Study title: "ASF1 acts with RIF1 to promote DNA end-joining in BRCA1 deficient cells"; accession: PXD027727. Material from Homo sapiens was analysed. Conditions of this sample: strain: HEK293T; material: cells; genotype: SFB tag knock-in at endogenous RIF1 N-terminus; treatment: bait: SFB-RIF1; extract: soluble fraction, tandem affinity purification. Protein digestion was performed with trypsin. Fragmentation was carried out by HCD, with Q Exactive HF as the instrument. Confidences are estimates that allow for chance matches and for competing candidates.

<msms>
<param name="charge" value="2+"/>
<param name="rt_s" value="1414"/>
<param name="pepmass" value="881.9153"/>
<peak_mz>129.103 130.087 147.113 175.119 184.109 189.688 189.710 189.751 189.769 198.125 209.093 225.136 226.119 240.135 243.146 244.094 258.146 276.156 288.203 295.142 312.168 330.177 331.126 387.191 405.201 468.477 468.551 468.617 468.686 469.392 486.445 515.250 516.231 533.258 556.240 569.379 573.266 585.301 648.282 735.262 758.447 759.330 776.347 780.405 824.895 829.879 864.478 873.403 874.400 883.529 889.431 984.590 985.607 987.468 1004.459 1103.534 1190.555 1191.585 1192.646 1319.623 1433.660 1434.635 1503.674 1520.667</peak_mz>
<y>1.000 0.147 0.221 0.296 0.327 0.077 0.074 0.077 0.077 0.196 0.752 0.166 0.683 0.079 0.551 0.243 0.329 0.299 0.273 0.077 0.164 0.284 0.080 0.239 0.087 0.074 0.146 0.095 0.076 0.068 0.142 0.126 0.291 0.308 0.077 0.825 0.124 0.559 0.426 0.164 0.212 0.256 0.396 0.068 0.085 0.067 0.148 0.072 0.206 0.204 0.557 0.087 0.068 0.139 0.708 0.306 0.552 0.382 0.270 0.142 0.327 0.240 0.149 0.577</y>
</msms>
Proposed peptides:
- NKSNESVDIQDQEEK | 90%
Precursor mass error: +8.1 ppm | Protein: Telomere-associated protein RIF1 (RIF1, Q5UIP0) | Precursor neutral mass: 1761.816 Da
Ion assignments: 129.103 -> y1-H2O, 130.087 -> y1-NH3, 147.113 -> y1, 225.136 -> b2-H2O, 226.119 -> b2-NH3, 243.146 -> b2, 244.094 -> int(NE), 258.146 -> y2-H2O, 276.156 -> y2, 312.168 -> b3-H2O, 330.177 -> b3, 331.126 -> int(SNE), 387.191 -> y3-H2O, 405.201 -> y3, 515.250 -> y4-H2O, 516.231 -> y4-NH3, 533.258 -> y4, 556.240 -> b5-NH3, 573.266 -> b5, 648.282 -> y5, 759.330 -> y6-NH3, 776.347 -> y6, 824.895 -> y14(2+), 873.403 -> precursor-NH3(2+), 874.400 -> b8, 889.431 -> y7, 987.468 -> b9, 1004.459 -> y8, 1103.534 -> y9, 1190.555 -> y10, 1433.660 -> y12, 1503.674 -> y13-NH3, 1520.667 -> y13